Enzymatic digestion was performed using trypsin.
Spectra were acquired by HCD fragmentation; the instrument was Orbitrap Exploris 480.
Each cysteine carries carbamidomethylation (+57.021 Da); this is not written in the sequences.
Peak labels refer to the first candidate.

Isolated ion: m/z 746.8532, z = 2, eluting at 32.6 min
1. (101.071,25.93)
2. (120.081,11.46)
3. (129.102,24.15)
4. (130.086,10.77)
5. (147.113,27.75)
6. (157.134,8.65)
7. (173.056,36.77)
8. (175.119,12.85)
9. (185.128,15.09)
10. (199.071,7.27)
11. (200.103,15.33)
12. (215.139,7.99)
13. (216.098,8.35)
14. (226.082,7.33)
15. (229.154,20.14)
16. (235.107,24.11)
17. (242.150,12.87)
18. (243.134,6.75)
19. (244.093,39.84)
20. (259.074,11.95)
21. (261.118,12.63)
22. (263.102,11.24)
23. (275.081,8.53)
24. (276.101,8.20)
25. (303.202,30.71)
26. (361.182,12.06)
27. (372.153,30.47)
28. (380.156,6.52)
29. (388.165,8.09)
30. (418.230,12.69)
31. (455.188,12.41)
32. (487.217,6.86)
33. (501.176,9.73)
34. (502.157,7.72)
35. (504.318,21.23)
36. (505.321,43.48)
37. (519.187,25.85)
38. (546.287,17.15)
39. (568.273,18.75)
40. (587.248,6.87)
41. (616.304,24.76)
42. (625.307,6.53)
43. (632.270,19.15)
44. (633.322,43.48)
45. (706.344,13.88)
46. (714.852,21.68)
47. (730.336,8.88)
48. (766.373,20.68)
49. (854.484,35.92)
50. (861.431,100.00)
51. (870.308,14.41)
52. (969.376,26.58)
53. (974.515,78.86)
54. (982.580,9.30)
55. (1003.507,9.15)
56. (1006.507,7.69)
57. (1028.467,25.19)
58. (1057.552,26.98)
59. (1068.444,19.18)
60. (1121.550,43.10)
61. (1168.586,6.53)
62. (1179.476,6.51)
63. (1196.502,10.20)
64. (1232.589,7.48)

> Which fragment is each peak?
147.11	y1 +K
303.20	y3 +GV
418.23	y4 +D
546.29	y6 +GA
633.32	y7 +S
861.43	y9 +ID
974.52	y10 +L
1121.55	y11 +M(+15.99)
625.31	y12²⁺ +Q
173.06	b2 +DG
244.09	b3 +A
372.15	b4 +Q
519.19	b5 +M(+15.99)
632.27	b6 +L
129.10	y1-H2O
130.09	y1-NH3
229.15	y2-NH3
730.34	y8-H2O
1057.55	y11-CH4SO
1232.59	y12-NH3
226.08	b3-H2O
455.19	b5-CH4SO
501.18	b5-H2O
502.16	b5-NH3
568.27	b6-CH4SO
216.10	a3
714.85	p-CH4SO²⁺
200.10	internal AQ
276.10	internal QM(+15.99)
101.07	imm. Q

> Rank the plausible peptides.
DGAQM(+15.99)LIDSGADGVK
Chance of being right: 99%

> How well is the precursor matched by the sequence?
The m/z should be 746.8510 in theory, so the error is +2.9 ppm.

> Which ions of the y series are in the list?
y1, y3, y4, y6, y7, y9, y10, y11 and y12.